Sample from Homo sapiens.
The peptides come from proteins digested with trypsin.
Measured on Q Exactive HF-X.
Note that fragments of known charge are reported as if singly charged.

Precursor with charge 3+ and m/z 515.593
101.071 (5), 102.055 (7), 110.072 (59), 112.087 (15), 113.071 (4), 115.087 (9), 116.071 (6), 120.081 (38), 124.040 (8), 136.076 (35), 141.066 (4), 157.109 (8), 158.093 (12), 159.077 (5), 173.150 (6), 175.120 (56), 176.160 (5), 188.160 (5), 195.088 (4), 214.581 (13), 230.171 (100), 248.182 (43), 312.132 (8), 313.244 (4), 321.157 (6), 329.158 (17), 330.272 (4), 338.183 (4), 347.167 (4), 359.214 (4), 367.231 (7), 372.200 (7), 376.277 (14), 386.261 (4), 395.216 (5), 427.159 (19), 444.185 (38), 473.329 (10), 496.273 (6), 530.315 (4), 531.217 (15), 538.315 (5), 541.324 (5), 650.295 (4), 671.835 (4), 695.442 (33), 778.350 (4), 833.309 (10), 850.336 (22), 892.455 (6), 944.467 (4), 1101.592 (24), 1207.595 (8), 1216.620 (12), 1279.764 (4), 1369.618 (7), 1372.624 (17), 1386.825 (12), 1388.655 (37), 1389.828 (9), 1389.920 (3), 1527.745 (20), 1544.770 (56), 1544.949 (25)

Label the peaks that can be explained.
175.120 y1+ | 338.183 y2+ | 695.442 y3+ | 1101.592 y7+ | 1216.620 y8+ | 329.158 b3+ | 444.185 b4+ | 531.217 b5+ | 850.336 b8+ | 1207.595 b9+ | 157.109 y1-H2O+ | 158.093 y1-NH3+ | 321.157 y2-NH3+ | 312.132 b3-NH3+ | 427.159 b4-NH3+ | 833.309 b8-NH3+ | 1544.770 p+ | 530.315 internal GDK(+229.16) | 112.087 imm(R-NH3) | 120.081 imm(F) | 136.076 imm(Y) | 230.171 tag ion

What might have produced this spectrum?
RGDDSFGDK(+229.16)YR
Estimated confidence: 0.99
Alternative assignments: -

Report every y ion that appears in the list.
y1, y2, y3, y7 and y8.